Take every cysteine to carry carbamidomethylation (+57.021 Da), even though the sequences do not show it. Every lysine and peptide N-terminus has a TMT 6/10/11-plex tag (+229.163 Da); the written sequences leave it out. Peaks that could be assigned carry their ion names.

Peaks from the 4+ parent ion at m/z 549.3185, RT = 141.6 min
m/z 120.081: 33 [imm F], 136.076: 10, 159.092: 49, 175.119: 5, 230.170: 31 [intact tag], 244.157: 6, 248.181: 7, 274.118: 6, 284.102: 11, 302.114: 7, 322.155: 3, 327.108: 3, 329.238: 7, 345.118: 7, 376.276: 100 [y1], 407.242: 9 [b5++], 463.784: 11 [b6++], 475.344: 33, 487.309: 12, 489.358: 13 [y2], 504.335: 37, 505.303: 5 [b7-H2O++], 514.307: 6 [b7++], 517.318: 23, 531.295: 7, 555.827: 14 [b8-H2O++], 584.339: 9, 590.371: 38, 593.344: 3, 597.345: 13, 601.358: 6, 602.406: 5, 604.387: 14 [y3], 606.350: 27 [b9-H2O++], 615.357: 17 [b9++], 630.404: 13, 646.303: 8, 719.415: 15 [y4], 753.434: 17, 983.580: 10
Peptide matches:
* NRDVVLTTTFVDDIK, firm
Formula: C92[13C]8H166N22[15N]2O30 | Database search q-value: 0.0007 | Observed mass: 2193.245 Da | Residues whose order the peaks leave open: N1-V5, F10-V11

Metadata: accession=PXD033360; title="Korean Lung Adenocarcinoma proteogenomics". Organism(s): Homo sapiens. Peptides were produced with trypsin as the protease. Instrument and fragmentation method: Q Exactive, HCD.